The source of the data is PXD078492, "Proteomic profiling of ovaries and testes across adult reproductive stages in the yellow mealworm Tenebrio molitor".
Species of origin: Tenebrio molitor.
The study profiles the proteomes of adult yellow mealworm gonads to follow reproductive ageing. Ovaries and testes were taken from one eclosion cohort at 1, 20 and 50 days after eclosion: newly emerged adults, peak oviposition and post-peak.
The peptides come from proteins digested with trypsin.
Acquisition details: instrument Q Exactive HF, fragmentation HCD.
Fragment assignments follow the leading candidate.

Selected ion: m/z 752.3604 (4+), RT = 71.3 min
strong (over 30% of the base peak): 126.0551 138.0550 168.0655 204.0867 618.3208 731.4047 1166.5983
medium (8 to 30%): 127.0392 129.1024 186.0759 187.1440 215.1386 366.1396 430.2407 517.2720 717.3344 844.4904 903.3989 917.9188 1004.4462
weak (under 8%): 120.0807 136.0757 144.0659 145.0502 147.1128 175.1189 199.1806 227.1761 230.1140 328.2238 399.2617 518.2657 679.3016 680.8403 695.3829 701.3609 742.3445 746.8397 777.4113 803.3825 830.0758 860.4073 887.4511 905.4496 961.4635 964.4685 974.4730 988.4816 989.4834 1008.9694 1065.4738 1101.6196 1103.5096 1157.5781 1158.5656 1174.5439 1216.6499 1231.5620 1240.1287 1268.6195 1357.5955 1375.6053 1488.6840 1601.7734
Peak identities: -
Match: unassigned
Measured neutral mass: 3005.412 Da